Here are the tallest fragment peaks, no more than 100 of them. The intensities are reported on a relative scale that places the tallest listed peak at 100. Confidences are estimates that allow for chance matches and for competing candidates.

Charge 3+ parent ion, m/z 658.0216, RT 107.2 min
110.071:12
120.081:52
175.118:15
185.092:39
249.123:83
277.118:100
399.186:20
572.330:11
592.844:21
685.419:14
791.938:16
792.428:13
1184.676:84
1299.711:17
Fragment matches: 175.118 y1 +R | 572.330 y4 +HFL | 685.419 y5 +L | 1184.676 y10 | 592.844 y10++ | 1299.711 y11 +D | 791.938 y14++ +PSV | 277.118 b2 +FE | 249.123 a2 | 185.092 int(PS) | 399.186 int(PSVD) | 110.071 immonium H | 120.081 immonium F
Best candidate: FELPSVDPSTTLLHFLR, 0.90
Mods: none | Theoretical neutral mass: 1971.0466 Da | Explained intensity: 97% | Cleavages seen: 7 of 16 | Order taken from the database: F1-E2, P4-V6, P8-L12, H14-L16

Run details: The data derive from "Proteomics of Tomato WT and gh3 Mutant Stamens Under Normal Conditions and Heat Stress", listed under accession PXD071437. The material is from Solanum lycopersicum. Conditions of this sample: strain: Micro-Tom; material: stamens from 10 mm floral buds. The proteins had been digested by trypsin. The instrument in this experiment was Q Exactive.